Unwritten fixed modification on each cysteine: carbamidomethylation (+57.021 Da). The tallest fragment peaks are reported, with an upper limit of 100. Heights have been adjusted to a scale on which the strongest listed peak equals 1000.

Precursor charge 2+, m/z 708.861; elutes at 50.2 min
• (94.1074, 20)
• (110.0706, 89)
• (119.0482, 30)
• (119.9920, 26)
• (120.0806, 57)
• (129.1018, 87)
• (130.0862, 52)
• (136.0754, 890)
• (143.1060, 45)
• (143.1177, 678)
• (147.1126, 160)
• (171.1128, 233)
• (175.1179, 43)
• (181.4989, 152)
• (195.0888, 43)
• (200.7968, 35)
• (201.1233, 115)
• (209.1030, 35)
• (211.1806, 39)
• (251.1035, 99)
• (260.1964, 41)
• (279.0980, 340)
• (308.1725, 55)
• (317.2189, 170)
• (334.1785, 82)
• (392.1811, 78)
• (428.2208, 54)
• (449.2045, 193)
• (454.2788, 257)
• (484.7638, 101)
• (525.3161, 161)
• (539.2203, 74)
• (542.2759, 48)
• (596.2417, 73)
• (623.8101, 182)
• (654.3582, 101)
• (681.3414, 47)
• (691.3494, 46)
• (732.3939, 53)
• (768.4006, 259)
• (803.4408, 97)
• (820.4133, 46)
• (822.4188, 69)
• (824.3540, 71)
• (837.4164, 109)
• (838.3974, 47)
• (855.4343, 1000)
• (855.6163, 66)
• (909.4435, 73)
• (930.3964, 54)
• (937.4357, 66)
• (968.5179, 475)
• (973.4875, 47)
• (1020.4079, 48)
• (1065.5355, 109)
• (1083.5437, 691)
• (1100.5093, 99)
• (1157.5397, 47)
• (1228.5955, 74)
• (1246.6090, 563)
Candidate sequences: {"GIYDLSNEAHGIK": "99%"}
Modified residues: none
Backbone bonds with an ion: 11 of 12
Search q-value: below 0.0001
Protein's organism: Toxoplasma gondii
Neutral mass: 1415.707 Da
Fragment assignments: 110.0706 [immonium H], 129.1018 [y1-H2O], 130.0862 [y1-NH3], 136.0754 [immonium Y], 143.1177 [a2], 147.1126 [y1], 171.1128 [b2], 195.0888 [int(HG)], 201.1233 [int(LS)], 209.1030 [int(AH)], 251.1035 [int(YD-CO)], 260.1964 [y2], 279.0980 [int(YD)], 308.1725 [int(HGI)], 317.2189 [y3], 334.1785 [b3], 392.1811 [int(IYD)], 428.2208 [y8(2+)], 449.2045 [b4], 454.2788 [y4], 484.7638 [y9(2+)], 525.3161 [y5], 542.2759 [y10(2+)], 623.8101 [y11(2+)], 654.3582 [y6], 768.4006 [y7], 837.4164 [y8-H2O], 855.4343 [y8], 968.5179 [y9], 1065.5355 [y10-H2O], 1083.5437 [y10], 1100.5093 [b10], 1228.5955 [y11-H2O], 1246.6090 [y11]

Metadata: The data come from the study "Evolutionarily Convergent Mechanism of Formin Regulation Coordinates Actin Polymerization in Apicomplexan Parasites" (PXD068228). Sample from Toxoplasma gondii ME49. Sample conditions: strain: ME49; extract: in-gel tryptic digest. Digestion protease: trypsin. Mass spectrometer used: Orbitrap Eclipse.